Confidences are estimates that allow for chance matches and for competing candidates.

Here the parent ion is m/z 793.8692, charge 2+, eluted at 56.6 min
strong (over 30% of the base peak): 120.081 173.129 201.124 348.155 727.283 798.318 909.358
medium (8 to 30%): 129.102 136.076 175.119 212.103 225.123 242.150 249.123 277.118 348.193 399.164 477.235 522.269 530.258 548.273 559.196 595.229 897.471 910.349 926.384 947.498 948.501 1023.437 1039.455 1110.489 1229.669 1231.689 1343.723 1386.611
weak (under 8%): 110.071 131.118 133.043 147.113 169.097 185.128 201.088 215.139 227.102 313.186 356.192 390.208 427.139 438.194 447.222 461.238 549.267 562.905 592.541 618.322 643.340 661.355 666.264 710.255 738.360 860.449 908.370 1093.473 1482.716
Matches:
  TVFEALQAPAC[Carbamidomethyl]HEN, 0.99
Modified residues: carbamidomethylation on C11 | Elemental formula: C68H103N19O23S | Precursor error: +2.7 ppm | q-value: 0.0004 | Neutral mass: 1585.724 Da | Termini: one end was not made by the enzyme
Ions assigned:
110.071: immonium H
120.081: immonium F
133.043: immonium C(cam)
169.097: int(AP)
173.129: a2
185.128: int(AL)
201.088: int(EA)
201.124: b2
242.150: int(LQ)
249.123: int(FE-CO)
277.118: int(FE)
313.186: int(ALQ)
348.155: int(FEA)
348.193: b3
399.164: y3
427.139: int(C[Carbamidomethyl]HE)
447.222: int(VFEA)
461.238: int(FEAL)
477.235: b4
530.258: b5-H2O
548.273: b5
559.196: y4
595.229: int(PAC[Carbamidomethyl]HE)
643.340: b6-H2O
661.355: b6
710.255: y6-NH3
727.283: y6
798.318: y7
860.449: b8
908.370: y8-H2O
909.358: y8-NH3
926.384: y8
1039.455: y9
1093.473: y10-NH3
1110.489: y10
1386.611: y12

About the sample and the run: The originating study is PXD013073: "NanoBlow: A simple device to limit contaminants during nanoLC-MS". In terms of species, the sample is from Mus musculus. Sample details: material: brain tryptic digest; dose: 100 ng peptide injected. Protease used: trypsin. The peptide ions were fragmented by HCD; the mass spectrometer was Q Exactive.